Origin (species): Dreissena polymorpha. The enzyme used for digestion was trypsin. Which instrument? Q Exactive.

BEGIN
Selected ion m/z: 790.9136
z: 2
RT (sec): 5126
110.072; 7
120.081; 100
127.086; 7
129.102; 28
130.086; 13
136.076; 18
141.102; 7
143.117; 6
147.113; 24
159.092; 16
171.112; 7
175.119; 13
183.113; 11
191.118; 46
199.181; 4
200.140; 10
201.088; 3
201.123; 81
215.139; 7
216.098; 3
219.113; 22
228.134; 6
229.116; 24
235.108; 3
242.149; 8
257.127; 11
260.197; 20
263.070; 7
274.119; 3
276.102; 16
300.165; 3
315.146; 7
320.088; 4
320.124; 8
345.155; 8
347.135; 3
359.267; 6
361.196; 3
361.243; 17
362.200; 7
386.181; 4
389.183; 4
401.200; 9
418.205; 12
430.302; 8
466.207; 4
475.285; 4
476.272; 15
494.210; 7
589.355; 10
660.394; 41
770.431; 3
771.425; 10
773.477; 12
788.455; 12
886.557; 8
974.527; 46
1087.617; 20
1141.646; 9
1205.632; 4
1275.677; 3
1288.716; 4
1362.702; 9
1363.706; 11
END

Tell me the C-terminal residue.
K, lysine.

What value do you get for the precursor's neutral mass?
1579.813 Da; that is (m/z − 1.00728) times 2.

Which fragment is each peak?
120.081 → imm F
129.102 → y1-H2O
130.086 → y1-NH3
147.113 → y1
159.092 → imm W
191.118 → a2
201.123 → internal LD-CO
215.139 → internal TL
219.113 → b2
229.116 → internal LD
235.108 → internal FS
260.197 → y2
276.102 → internal SGM
315.146 → internal WQ
345.155 → b4-H2O
361.243 → y3
386.181 → internal WQA
389.183 → internal SGML
401.200 → internal ALDT
476.272 → y4
494.210 → b5
589.355 → y5
660.394 → y6
771.425 → y7-NH3
788.455 → y7
974.527 → y8
1087.617 → y9
1275.677 → y11
1362.702 → y12
1363.706 → y12+i

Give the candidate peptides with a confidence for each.
AFSGMLWQALDTLK (confidence 0.99)

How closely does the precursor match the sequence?
Referenced to the computed m/z of 790.9107, the error is +3.7 ppm.